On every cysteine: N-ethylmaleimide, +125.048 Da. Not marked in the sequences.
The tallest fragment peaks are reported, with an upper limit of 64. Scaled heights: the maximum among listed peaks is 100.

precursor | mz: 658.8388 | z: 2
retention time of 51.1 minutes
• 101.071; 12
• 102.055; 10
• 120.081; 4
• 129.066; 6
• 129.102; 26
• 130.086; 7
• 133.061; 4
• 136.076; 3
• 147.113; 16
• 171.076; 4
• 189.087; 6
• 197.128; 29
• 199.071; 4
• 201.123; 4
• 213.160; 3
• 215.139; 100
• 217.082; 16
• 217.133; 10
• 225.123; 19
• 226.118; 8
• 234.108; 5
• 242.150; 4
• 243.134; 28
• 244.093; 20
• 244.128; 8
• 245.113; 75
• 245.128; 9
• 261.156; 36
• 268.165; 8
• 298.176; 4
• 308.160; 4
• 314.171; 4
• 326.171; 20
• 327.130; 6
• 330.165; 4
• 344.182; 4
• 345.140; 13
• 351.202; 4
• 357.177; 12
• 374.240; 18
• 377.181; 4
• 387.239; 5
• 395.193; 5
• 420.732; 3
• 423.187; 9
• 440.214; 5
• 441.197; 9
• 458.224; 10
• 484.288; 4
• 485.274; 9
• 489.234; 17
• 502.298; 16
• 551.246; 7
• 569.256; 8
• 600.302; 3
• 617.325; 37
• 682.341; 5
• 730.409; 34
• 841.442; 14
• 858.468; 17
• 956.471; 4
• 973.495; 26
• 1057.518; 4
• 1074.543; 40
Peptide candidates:
1) ELTDQLDQLNK [confident, 99%]
PTMs: none | Molecular formula: C55H93N15O22 | Explained intensity: 73% | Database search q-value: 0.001 | From protein: Myosin-4 (unc-54, P02566) | Position in protein: 1211-1221 | Observed mass: 1315.663 Da | Cleavage: one end was not made by the enzyme | Order not shown by the fragments: E1-L2
Annotated peaks:
101.071: imm Q
102.055: a1
129.102: y1-H2O
130.086: y1-NH3
147.113: y1
189.087: int. TD-CO
199.071: int. TD-H2O
215.139: a2
217.082: int. TD
225.123: b2-H2O
242.150: int. QL
243.134: b2
244.093: int. DQ
244.128: y2-NH3
261.156: y2
326.171: b3-H2O
327.130: int. TDQ-H2O
330.165: int. LTD
344.182: b3
345.140: int. TDQ
357.177: int. DQL
374.240: y3
420.732: y7-H2O++
441.197: b4-H2O
458.224: int. LTDQ
484.288: y4-H2O
485.274: y4-NH3
502.298: y4
569.256: b5-H2O
600.302: y5-NH3
617.325: y5
682.341: b6-H2O
730.409: y6
841.442: y7-NH3
858.468: y7
956.471: y8-NH3
973.495: y8
1057.518: y9-NH3
1074.543: y9

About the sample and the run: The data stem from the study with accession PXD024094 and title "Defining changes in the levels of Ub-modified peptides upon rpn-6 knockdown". The biological material was derived from Caenorhabditis elegans. Experimental condition: material: whole worms; genotype: wild type; time: day 5 of adulthood; extract: diGly (K-ε-GG) peptide enrichment; treatment: vector RNAi (control). Protease for the digest: trypsin. Peptides were fragmented with HCD and the spectra were recorded on Q Exactive HF.